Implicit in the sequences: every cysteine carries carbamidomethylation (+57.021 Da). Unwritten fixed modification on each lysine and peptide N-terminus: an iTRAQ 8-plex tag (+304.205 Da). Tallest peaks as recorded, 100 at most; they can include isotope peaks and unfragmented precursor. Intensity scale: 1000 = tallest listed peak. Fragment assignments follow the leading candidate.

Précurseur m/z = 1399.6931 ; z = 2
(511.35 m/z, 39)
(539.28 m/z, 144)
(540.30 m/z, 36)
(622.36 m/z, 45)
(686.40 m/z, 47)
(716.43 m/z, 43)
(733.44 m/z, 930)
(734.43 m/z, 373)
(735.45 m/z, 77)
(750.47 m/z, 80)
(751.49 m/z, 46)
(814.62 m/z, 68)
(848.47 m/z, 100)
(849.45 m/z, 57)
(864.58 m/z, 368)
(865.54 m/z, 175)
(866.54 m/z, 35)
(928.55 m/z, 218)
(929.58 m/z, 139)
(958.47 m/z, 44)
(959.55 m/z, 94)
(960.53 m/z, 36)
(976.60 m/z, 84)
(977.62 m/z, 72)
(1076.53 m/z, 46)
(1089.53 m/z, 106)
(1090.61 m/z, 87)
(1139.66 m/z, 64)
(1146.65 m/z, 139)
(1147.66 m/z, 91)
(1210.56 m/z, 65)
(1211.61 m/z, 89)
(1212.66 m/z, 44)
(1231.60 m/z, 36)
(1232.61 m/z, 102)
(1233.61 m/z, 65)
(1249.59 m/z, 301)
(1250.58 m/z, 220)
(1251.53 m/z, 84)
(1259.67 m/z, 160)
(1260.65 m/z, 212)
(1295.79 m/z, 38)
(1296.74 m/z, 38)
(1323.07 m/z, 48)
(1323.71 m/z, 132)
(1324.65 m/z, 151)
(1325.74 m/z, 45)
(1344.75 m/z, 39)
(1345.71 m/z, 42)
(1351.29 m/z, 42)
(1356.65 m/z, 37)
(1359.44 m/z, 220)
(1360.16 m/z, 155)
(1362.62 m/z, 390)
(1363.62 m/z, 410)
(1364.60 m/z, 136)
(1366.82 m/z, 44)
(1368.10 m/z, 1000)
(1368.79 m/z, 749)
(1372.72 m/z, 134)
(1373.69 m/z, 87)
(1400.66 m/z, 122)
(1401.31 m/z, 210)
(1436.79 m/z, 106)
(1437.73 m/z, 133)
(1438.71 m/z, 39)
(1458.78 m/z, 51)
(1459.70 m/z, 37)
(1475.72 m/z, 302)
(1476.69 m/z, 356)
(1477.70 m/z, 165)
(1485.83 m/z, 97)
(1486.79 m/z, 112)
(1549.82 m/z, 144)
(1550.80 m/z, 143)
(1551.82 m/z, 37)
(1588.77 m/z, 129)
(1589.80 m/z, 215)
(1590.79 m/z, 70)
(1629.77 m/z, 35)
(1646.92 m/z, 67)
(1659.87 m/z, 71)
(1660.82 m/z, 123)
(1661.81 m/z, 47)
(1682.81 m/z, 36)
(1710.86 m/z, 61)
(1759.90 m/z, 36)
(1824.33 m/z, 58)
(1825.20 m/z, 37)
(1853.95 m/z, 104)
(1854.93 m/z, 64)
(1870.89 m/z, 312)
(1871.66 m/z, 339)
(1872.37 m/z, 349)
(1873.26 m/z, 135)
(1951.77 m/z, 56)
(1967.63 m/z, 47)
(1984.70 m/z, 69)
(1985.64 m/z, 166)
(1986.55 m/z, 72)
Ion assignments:
733.44	y7
848.47	y8
976.60	y9
1089.53	y10
1249.59	y11
1362.62	y12
1475.72	y13
1588.77	y14
1659.87	y15
1870.89	y17
539.28	b2
686.40	b3
814.62	b4
928.55	b5
1139.66	b7
1210.56	b8
1323.71	b9
1436.79	b10
1549.82	b11
716.43	y7-NH3
958.47	y9-H2O
959.55	y9-NH3
1231.60	y11-H2O
1232.61	y11-NH3
1344.75	y12-H2O
1345.71	y12-NH3
1458.78	y13-NH3
1853.95	y17-NH3
511.35	a2
1295.79	a9
540.30	b2+i
734.43	y7+i
849.45	y8+i
929.58	b5+i
960.53	y9-NH3+i
1090.61	y10+i
1233.61	y11-NH3+i
1250.58	y11+i
1363.62	y12+i
1459.70	y13-NH3+i
1550.80	b11+i
1854.93	y17-NH3+i
Proposed peptide: AYM(ox)QNPNAIILCIQDGSVDAER
Match confidence: 99%
PTMs: oxidation on M3
Bond coverage: 13 of 21
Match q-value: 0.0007
Source protein: Dynamin-like GTPase OPA1, mitochondrial (Opa1, Q2TA68)
Position in protein: 424-445

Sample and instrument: Material from Rattus rattus was analysed. Conditions of this sample: material: INS-1E insulinoma cells; strain: INS-1E. Enzyme used for proteolysis: trypsin. Mass spectrometer: LTQ Orbitrap Velos. Fragmentation method: CID. Fragment masses are of low resolution, good to about 0.5 m/z.